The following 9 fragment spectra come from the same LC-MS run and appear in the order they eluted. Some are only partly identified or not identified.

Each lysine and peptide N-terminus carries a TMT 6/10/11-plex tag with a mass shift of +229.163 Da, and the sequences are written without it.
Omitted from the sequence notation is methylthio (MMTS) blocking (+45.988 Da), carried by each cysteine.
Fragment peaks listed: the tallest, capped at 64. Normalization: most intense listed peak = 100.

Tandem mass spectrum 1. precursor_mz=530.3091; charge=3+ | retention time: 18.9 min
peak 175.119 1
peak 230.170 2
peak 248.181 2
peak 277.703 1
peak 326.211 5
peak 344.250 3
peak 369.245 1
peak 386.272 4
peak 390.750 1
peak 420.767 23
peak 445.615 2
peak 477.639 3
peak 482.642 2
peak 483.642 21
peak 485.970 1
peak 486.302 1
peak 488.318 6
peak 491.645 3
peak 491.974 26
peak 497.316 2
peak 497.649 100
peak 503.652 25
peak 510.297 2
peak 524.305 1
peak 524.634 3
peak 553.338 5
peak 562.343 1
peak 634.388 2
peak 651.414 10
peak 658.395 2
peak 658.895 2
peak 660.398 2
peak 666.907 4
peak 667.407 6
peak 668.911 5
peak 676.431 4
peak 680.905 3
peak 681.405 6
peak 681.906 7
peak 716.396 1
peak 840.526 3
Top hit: RPVS(+79.97)PGKGPR
How sure: 40%
Competing matches: nothing close
Peak labels: y1 175.12 | whole tag 230.17 | b4-H3PO4++ 326.21 | b1 386.27 | y6++ 420.77 | p-H3PO4+++ 497.65 | p-H2O+++ 524.31 | p-NH3+++ 524.63 | y9-H3PO4++ 553.34 | b4-H3PO4 651.41 | y6 840.53

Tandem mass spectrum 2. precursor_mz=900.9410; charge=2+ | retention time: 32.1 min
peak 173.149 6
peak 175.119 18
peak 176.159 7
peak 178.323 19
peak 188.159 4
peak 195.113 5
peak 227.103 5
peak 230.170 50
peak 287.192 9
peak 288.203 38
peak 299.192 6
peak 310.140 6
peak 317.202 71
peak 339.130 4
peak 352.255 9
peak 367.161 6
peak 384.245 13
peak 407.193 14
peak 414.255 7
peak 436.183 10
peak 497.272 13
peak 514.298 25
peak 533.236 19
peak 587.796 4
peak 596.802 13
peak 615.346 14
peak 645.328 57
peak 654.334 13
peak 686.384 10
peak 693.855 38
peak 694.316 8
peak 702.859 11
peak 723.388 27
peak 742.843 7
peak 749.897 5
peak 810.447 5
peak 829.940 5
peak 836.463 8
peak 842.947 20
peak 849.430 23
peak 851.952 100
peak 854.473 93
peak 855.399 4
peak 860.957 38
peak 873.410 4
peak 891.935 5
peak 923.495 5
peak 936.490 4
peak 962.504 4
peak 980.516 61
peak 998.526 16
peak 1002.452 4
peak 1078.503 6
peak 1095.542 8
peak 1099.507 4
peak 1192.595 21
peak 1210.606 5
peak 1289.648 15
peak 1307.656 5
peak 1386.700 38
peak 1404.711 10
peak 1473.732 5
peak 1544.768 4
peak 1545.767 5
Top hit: SPPPDGS(+79.97)PAATPEIR
How sure: 99%
Competing matches: nothing close
Residues whose order the peaks leave open: P3-D5, G6-S7, P8-A9, P12-E13
Peak labels: y1 175.12 | PP internal 195.11 | PE internal 227.10 | whole tag 230.17 | y2 288.20 | PPD internal 310.14 | b1 317.20 | PPDG internal 367.16 | PPPD internal 407.19 | b2 414.26 | y4-NH3 497.27 | y4 514.30 | y12-H3PO4++ 596.80 | y5 615.35 | y13-H3PO4++ 645.33 | y6 686.38 | y14-H3PO4++ 693.86 | y13++ 694.32 | b5 723.39 | y14++ 742.84 | y8-H2O 836.46 | b7-H3PO4 849.43 | p-H3PO4++ 851.95 | y8 854.47 | p-H2O++ 891.94 | y9-H3PO4 923.50 | y10-H3PO4 980.52 | y10 1078.50 | y11-H3PO4 1095.54 | y12-H3PO4 1192.60 | y13-H3PO4 1289.65 | y14-H3PO4 1386.70

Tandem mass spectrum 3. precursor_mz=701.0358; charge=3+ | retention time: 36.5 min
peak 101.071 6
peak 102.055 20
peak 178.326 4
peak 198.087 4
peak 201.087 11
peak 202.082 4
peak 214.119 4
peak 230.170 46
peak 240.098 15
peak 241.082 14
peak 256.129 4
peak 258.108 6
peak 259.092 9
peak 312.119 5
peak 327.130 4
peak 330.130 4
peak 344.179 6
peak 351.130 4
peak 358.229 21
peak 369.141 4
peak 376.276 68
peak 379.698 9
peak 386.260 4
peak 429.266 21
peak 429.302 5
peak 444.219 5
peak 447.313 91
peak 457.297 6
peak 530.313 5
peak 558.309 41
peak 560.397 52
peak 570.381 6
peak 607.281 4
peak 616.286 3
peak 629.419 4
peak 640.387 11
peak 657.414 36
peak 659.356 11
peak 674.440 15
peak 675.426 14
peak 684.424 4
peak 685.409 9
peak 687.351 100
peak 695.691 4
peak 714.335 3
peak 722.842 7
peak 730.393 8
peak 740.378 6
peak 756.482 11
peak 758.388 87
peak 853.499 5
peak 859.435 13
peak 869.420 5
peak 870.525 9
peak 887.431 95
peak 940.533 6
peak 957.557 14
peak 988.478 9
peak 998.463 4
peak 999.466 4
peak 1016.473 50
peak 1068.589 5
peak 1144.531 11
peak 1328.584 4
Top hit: QAEEAEEQSNVN(-17.03)LAK
How sure: 75%
Competing matches: nothing close
Peak labels: immonium Q 101.07 | immonium E 102.06 | AE internal 201.09 | SN internal 202.08 | NV internal 214.12 | whole tag 230.17 | EQ-H2O internal 240.10 | EE-H2O internal 241.08 | EQ internal 258.11 | EE internal 259.09 | AEE-H2O internal 312.12 | AEE internal 330.13 | b1 358.23 | y1 376.28 | b2 429.27 | y2-H2O 429.30 | y2 447.31 | a3 530.31 | b3 558.31 | y3 560.40 | y4-NH3 640.39 | y4 657.41 | a4 659.36 | b4 687.35 | a5 730.39 | b5-H2O 740.38 | y5 756.48 | b5 758.39 | y6-NH3 853.50 | a6 859.44 | b6-H2O 869.42 | y6 870.53 | b6 887.43 | y7-NH3 940.53 | y7 957.56 | a7 988.48 | b7-H2O 998.46 | b7-H2O isotope 999.47 | b7 1016.47 | y8-NH3 1068.59 | b8 1144.53 | b10-NH3 1328.58

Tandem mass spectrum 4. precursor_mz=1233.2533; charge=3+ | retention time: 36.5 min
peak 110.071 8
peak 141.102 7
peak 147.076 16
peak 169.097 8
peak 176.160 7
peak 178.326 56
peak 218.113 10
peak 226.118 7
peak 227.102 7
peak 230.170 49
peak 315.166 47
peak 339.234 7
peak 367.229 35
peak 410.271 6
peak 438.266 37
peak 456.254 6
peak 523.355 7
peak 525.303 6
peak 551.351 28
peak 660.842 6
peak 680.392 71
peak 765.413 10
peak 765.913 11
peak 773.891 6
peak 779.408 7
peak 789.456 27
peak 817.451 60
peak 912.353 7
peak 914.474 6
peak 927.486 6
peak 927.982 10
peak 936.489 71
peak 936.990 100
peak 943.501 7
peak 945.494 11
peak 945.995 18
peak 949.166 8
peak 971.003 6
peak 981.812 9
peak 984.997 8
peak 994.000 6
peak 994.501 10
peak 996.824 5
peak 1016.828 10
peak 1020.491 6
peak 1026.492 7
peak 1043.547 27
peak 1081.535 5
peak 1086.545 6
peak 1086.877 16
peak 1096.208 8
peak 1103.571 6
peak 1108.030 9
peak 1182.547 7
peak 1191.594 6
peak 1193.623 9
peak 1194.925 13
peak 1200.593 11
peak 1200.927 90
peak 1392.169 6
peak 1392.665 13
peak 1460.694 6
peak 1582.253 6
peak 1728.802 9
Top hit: HALEHPEPES(+79.97)EQN(+0.98)GLERPGSGRETPQPIPAQ
How sure: 85%
Competing matches: nothing close
Residues whose order the peaks leave open: P6-E7, P8-N13, G14-S20, G21-Q26, P27-I28
Peak labels: immonium H 110.07 | PA-CO internal 141.10 | y1 147.08 | PA internal 169.10 | y2 218.11 | PQ internal 226.12 | PE internal 227.10 | whole tag 230.17 | y3 315.17 | a1 339.23 | b1 367.23 | a2 410.27 | b2 438.27 | GLER internal 456.25 | a3 523.36 | y5 525.30 | b3 551.35 | b4 680.39 | a5 789.46 | b5 817.45 | y18-H2O++ 936.49 | y18-H2O++ isotope 936.99 | y18++ 945.49 | y18++ isotope 946.00 | y19-H2O++ 994.00 | y19-NH3++ 994.50 | b7 1043.55 | y11 1193.62 | p-H3PO4+++ 1200.59 | y26-H3PO4++ 1392.17 | y26-H3PO4++ isotope 1392.67 | y27-H3PO4++ 1460.69

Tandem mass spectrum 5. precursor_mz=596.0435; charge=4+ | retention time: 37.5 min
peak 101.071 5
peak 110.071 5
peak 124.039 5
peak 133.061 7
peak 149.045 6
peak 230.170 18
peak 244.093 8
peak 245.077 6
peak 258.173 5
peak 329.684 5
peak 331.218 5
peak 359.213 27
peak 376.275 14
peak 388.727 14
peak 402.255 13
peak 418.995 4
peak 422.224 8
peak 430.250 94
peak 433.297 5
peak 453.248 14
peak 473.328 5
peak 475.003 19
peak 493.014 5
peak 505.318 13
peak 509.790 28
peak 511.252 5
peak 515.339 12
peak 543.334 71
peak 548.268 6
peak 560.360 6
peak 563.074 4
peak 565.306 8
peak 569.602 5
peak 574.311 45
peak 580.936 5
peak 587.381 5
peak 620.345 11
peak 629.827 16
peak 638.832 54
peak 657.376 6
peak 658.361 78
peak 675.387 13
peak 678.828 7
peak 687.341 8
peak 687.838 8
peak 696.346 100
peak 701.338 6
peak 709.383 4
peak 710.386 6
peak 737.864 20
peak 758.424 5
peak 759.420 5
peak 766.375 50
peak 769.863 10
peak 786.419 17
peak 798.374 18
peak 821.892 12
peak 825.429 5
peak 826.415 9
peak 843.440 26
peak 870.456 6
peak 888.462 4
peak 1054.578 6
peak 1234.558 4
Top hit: EAIN(+0.98)QGM(+15.99)DEELERDEK
How sure: 90%
Competing matches: EAINQ(+0.98)GM(+15.99)DEELERDEK, probability 5%
The fragments leave the site open.
Residues whose order the peaks leave open: none
Peak labels for the first candidate: immonium Q 101.07 | whole tag 230.17 | N(+0.98)Q internal 244.09 | DE internal 245.08 | a1 331.22 | b1 359.21 | y1 376.28 | y4++ 388.73 | a2 402.26 | b2 430.25 | y5++ 453.25 | y2 505.32 | y6++ 509.79 | a3 515.34 | b3 543.33 | y7-H2O++ 565.31 | y7++ 574.31 | y3 620.35 | y8-H2O++ 629.83 | y8++ 638.83 | b4 658.36 | y9-H2O++ 687.34 | y9-NH3++ 687.84 | y9++ 696.35 | y10-CH4SO++ 737.86 | a5 758.42 | y4-NH3 759.42 | y11-CH4SO++ 766.38 | y10++ 769.86 | b5 786.42 | y11++ 798.37 | b6-H2O 825.43 | b6-NH3 826.42 | b6 843.44 | y5-NH3 888.46

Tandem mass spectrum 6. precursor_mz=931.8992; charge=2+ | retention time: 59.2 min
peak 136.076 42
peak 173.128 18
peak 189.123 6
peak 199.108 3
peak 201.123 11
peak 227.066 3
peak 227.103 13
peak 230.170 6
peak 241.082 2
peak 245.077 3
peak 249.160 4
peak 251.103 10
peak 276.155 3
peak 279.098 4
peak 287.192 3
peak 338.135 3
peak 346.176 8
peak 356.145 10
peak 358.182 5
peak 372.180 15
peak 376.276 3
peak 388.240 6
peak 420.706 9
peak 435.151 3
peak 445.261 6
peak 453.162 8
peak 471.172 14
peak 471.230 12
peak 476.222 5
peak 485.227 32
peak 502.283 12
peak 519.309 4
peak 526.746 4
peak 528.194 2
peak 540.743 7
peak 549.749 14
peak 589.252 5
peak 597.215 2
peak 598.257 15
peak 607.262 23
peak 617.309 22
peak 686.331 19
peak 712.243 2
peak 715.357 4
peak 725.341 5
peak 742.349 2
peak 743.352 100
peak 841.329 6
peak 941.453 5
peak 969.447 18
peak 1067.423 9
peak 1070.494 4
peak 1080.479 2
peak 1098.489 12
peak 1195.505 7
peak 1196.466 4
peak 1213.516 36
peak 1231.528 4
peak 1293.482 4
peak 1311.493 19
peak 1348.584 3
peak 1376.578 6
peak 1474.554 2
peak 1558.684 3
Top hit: GTGGDS(+79.97)GPEEDYLSLG
How sure: 99%
Competing matches: nothing close
Residues whose order the peaks leave open: S6-G7, P8-E9, L15-G16
Peak labels: immonium Y 136.08 | LS-CO internal 173.13 | y2 189.12 | PE-CO internal 199.11 | LS internal 201.12 | ED-H2O internal 227.07 | PE internal 227.10 | whole tag 230.17 | ED internal 245.08 | DY-CO internal 251.10 | y3 276.16 | DY internal 279.10 | b1 287.19 | PEE-H2O internal 338.14 | PEE internal 356.15 | b2 388.24 | b3 445.26 | PEED internal 471.17 | b4 502.28 | b5 617.31 | b6-H3PO4 686.33 | b7-H3PO4 743.35 | b7 841.33 | b9-H3PO4 969.45 | b9 1067.42 | b10-H3PO4 1098.49 | b10 1196.47 | b11-H3PO4 1213.52 | b11-H2O 1293.48 | b11 1311.49 | b12-H3PO4 1376.58 | b12 1474.55

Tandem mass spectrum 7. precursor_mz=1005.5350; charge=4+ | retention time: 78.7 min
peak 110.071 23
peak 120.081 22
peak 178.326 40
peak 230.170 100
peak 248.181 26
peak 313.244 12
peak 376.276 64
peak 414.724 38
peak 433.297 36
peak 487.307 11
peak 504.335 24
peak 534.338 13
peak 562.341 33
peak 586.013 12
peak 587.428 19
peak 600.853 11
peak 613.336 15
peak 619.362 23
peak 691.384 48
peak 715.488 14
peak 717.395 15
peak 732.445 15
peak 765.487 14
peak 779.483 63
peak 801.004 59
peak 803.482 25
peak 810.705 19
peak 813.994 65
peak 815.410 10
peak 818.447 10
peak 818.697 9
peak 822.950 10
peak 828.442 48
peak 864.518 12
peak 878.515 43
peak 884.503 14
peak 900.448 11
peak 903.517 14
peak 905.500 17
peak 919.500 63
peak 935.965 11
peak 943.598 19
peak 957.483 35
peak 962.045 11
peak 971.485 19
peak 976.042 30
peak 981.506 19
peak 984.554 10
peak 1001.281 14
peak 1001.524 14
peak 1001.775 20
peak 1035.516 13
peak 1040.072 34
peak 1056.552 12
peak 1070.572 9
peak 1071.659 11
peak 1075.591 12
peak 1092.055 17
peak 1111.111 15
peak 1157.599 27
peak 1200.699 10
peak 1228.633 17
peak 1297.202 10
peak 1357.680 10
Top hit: KQVEQEKCELQAALEEAEASLEHEEGK isolated at M+1
How sure: 50%
Competing matches: KQVEQEKCEIQAALEEAEASLEHEEGK isolated at M+1, probability 50%
The sequence fits with Ile and with Leu.
Peak labels for the first candidate: immonium H 110.07 | whole tag 230.17 | y1 376.28 | y5++ 414.72 | y2 433.30 | y3 562.34 | b1 587.43 | b6++ 600.85 | y4 691.38 | b2 715.49 | b7++ 779.48 | y5 828.44 | y14++ 900.45 | y15++ 935.97 | b4 943.60 | y6 957.48 | y16++ 971.49 | y17++ 1035.52 | y7 1070.57 | b5 1071.66 | y18++ 1092.06 | y8 1157.60 | b6 1200.70 | y9 1228.63 | y10 1357.68

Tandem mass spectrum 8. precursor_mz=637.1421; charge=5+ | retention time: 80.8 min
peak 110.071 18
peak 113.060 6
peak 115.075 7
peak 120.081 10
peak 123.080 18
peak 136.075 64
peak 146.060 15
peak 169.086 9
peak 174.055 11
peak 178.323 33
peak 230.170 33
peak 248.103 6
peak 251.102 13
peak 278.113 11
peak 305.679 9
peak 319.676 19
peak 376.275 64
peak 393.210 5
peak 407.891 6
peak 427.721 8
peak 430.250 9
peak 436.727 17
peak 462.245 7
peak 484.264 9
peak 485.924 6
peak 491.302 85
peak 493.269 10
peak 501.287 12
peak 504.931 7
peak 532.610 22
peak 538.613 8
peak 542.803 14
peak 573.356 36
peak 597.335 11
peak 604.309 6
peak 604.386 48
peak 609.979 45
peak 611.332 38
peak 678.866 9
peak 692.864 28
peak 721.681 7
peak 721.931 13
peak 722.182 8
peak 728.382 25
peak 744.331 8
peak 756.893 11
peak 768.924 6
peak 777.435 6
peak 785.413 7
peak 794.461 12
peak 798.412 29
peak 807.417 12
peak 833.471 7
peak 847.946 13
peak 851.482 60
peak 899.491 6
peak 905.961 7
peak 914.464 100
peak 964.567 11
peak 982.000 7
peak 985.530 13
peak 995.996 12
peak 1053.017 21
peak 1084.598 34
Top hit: AEAHFSLVHYAGTVDYNIIGW(+3.99)LDK
How sure: 90%
Competing matches: nothing close
Residues whose order the peaks leave open: A1-E2, V14-D15
Peak labels: immonium H 110.07 | immonium F 120.08 | immonium Y 136.08 | whole tag 230.17 | GW(+3.99) internal 248.10 | YN internal 278.11 | b4++ 319.68 | y1 376.28 | b5++ 393.21 | b9+++ 407.89 | b6-H2O++ 427.72 | b2 430.25 | b6++ 436.73 | b10+++ 462.25 | b7-H2O++ 484.26 | b11+++ 485.92 | y2 491.30 | b7++ 493.27 | b3 501.29 | b12+++ 504.93 | b13+++ 538.61 | b8++ 542.80 | y3 604.39 | b15+++ 609.98 | b9++ 611.33 | b10++ 692.86 | b11++ 728.38 | b12++ 756.89 | y4-NH3 777.44 | b5 785.41 | y4 794.46 | b13-H2O++ 798.41 | b13++ 807.42 | y5-H2O 833.47 | b14-H2O++ 847.95 | y5 851.48 | b15++ 914.46 | y6 964.57 | b7 985.53 | b16++ 996.00 | b17++ 1053.02 | b8 1084.60

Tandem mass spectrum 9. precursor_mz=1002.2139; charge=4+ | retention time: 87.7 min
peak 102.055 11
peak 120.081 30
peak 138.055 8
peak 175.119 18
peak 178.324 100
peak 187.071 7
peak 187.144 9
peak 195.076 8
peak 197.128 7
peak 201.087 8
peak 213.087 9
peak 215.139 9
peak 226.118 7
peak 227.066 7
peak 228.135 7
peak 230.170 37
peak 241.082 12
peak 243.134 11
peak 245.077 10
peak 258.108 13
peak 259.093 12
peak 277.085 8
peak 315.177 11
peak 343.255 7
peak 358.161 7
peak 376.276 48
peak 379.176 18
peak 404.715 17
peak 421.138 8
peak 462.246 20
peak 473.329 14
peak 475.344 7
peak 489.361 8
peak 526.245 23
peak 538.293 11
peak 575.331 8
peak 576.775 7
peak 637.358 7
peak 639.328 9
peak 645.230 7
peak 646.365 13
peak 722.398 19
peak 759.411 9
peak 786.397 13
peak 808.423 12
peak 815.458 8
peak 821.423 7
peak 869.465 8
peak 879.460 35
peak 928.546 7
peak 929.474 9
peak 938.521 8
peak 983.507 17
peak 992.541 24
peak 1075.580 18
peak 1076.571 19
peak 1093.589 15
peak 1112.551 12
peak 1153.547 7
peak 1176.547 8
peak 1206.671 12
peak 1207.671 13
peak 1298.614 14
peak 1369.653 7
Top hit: FM(+15.99)LNGALTIGT(+79.97)MDGANVEMAEEAGEENLFIFGMR isolated at M+2
How sure: 50%
Competing matches: FM(+15.99)LNGALTIGT(+79.97)MDGAN(+0.98)VEMAEEAGEENLFIFGMR isolated at M+1, probability 5%
A deamidated peptide is hard to tell from a heavier isotope of the unmodified one.
Peak labels for the first candidate: immonium E 102.06 | immonium F 120.08 | y1 175.12 | whole tag 230.17 | EAG internal 258.11 | b3 637.36 | b5 808.42 | b6-CH4SO 815.46 | b6 879.46 | b7-CH4SO 928.55 | b7 992.54 | b8-H2O 1075.58 | b8-NH3 1076.57 | b8 1093.59 | b9 1206.67 | b9 isotope 1207.67

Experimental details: Sample from Mus musculus. Tissue proteins extracted, trypsin digested, TMT 10-plex labeled and pooled; acetyl-lysine immunoaffinity enrichment, then TiO2 phosphopeptide enrichment of flow-through; 2D nanoLC-MS/MS on Dionex UltiMate 3000 with Orbitrap Fusion Lumos, MS2 quantification. Recorded for this sample: strain: C57BL/6J; material: quadriceps muscle; extract: TiO2 phosphopeptide enrichment (acetyl-lysine flow-through); sex: male; mixed groups: young, aged, aged + Corylin, pooled reference. Cleavage enzyme: trypsin. For these measurements the instrument was Orbitrap Fusion Lumos.